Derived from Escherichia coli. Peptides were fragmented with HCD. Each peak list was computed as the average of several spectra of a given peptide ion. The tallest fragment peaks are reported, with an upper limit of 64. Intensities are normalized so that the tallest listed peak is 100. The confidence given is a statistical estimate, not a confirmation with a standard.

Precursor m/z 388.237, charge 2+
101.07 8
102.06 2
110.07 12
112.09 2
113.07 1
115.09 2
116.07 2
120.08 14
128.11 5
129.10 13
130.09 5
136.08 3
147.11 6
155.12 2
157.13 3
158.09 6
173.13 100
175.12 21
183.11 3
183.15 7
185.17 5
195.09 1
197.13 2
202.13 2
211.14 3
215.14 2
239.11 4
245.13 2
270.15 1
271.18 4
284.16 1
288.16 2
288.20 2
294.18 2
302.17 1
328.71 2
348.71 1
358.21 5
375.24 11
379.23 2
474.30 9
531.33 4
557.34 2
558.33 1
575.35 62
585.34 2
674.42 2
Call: TVTVSLR
Assignment confidence: 0.99
Lower-ranked matches: none
Elemental formula: C33H62N10O11 | Explained intensity: 68% | Bonds covered: 6 of 6 | From protein: Ribonucleoside-diphosphate reductase 1 subunit beta (nrdB, P69924) | Location: 182-188 | Taxon: Escherichia coli | Order not fixed by the main ion series: none
Peaks accounted for: 173.13: a2, 575.35: y5, 175.12: y1, 375.24: y3, 474.30: y4, 158.09: y1-NH3, 358.21: y3-NH3, 271.18: y2-NH3, 183.11: b2-H2O, 112.09: Imm-R-NH3, 288.16: int. TVS, 288.20: y2, 328.71: y6-H2O^2, 557.34: y5-H2O, 379.23: parent-H2O^2, 674.42: y6, 270.15: int. TVS-H2O, 284.16: b3-H2O, 558.33: y5-NH3, 302.17: b3